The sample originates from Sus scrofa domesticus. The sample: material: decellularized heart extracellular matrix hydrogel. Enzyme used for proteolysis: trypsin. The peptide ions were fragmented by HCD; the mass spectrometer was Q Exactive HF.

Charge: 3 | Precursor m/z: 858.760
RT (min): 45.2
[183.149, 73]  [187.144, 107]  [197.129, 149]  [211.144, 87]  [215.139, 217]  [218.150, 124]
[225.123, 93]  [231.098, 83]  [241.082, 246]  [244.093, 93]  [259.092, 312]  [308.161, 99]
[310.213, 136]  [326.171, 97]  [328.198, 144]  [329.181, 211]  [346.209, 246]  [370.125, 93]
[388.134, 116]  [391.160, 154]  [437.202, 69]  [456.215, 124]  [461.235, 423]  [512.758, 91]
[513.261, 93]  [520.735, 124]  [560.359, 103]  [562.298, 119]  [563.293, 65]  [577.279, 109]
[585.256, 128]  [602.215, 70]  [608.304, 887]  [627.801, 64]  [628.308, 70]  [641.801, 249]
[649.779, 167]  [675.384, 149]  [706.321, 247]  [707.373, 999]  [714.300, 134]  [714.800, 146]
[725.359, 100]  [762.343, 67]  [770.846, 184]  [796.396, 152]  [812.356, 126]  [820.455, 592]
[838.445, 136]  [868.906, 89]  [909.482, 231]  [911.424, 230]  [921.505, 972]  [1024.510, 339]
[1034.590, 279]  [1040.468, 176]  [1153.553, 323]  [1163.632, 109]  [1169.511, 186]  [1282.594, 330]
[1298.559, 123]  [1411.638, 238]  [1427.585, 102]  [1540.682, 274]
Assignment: IPVLHDYADEEEELTLVFDQAK 0.99
Bonds covered: 18 of 21
Precursor neutral mass: 2573.258 Da
Order taken from the database: I1-P2, L4-H5, A21-K22
Peak identities: 218.150 (y2), 346.209 (y3), 461.235 (y4), 608.304 (y5), 707.373 (y6), 820.455 (y7), 921.505 (y8), 1034.590 (y9), 1163.632 (y10), 211.144 (b2), 310.213 (b3), 560.359 (b5), 675.384 (b6), 838.445 (b7), 909.482 (b8), 1024.510 (b9), 512.758 (b9++), 1153.553 (b10), 577.279 (b10++), 1282.594 (b11), 641.801 (b11++), 1411.638 (b12), 706.321 (b12++), 1540.682 (b13), 770.846 (b13++), 328.198 (y3-H2O), 329.181 (y3-NH3), 183.149 (a2), 187.144 (internal-LT-CO), 197.129 (internal-PV), 215.139 (internal-LT), 231.098 (internal-EE-CO), 241.082 (internal-EE-H2O), 244.093 (internal-DQ), 259.092 (internal-EE), 370.125 (internal-EEE-H2O), 388.134 (internal-EEE), 391.160 (internal-FDQ), 562.298 (internal-PVLHD), 725.359 (internal-PVLHDY), 513.261 (b9++ M+1)